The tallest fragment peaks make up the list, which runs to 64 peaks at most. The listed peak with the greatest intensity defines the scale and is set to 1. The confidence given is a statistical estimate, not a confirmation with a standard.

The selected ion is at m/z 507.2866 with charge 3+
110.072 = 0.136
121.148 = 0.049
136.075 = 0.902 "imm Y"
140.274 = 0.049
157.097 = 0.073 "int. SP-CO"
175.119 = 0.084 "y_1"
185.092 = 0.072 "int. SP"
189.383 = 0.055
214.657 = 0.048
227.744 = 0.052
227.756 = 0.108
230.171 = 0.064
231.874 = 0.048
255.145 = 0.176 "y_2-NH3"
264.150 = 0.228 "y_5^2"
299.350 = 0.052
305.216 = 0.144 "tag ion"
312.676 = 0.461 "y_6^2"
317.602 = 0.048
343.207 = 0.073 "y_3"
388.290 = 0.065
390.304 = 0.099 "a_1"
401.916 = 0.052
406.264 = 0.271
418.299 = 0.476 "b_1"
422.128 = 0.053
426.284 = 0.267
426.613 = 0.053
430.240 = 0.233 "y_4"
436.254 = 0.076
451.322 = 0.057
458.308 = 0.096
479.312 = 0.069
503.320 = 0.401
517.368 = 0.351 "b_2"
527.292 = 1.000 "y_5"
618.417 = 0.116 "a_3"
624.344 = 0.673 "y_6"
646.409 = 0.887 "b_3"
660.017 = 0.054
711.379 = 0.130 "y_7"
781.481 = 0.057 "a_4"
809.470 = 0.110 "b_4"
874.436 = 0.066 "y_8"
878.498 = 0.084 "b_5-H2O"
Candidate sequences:
#1 [TMTpro]-IVEYSPPSAPR (confidence 0.99)
Explained intensity: 74%
Organism: Homo sapiens
Order not shown by the fragments: A9-P10

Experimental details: The biological material was derived from Homo sapiens. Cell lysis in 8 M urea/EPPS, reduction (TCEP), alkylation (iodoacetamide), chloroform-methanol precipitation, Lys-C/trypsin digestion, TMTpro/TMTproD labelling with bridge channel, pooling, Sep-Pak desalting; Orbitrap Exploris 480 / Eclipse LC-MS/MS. Experimental condition: material: cells. Enzyme used for proteolysis: trypsin. Fragmentation type: HCD.